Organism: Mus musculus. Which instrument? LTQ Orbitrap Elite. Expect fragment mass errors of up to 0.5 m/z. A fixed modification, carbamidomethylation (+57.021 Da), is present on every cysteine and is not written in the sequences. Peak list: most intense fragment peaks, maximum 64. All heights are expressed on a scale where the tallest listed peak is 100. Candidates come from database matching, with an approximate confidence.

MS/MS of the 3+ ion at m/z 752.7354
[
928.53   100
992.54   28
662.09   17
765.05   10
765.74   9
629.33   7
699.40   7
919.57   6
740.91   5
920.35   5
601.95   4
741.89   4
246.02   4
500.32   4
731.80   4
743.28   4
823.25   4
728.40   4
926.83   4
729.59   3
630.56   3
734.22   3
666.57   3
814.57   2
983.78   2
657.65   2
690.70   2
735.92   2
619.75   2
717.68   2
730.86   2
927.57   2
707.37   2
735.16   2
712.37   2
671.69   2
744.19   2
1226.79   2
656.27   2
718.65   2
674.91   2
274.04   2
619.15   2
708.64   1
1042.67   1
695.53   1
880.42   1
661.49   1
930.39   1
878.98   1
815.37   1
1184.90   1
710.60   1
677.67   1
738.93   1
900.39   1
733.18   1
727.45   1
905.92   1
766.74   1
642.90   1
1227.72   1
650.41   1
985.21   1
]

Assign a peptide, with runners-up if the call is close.
CIKPNDAKQPGRFDEVLIR - 99%

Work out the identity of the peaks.
246.02 -> a2; 500.32 -> y4; 629.33 -> y5; 662.09 -> y17^3+; 728.40 -> b6; 765.05 -> y13^2+; 814.57 -> b14^2+; 992.54 -> y17^2+

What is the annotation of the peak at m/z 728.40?
That's b6 at m/z 728.40, in other words the first 6 residues (CIKPND), charge 1+.

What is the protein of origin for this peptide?
Unconventional myosin-Ic (Myo1c, Q9WTI7), residues 625 to 643.

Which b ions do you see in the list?
b6 and b14.

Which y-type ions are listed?
y4, y5, y13 and y17.